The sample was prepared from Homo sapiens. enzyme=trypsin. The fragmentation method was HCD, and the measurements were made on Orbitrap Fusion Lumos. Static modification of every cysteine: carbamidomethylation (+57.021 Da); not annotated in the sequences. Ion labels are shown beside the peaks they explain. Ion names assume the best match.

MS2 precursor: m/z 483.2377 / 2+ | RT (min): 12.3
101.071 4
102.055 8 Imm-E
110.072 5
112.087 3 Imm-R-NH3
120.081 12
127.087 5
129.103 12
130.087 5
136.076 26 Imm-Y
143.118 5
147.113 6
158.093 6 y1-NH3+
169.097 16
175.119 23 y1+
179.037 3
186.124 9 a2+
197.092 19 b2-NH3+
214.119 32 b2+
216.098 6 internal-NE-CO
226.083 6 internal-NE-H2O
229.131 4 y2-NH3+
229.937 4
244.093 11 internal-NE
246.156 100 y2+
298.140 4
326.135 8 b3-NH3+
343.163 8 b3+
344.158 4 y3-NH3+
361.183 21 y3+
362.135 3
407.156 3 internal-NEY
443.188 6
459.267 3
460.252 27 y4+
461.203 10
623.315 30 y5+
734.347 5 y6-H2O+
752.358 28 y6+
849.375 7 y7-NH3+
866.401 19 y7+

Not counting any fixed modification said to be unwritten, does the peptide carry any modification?
No, none.

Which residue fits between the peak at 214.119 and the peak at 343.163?
With a residue mass of 129.043, glutamate (E) matches the gap of 129.044.

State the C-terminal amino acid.
It is arginine (R).

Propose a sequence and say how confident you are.
VNEYVDAR [firm]

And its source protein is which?
E3 ubiquitin-protein ligase UHRF1 (UHRF1, Q96T88), residues 137 to 144.

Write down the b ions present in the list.
b2 and b3.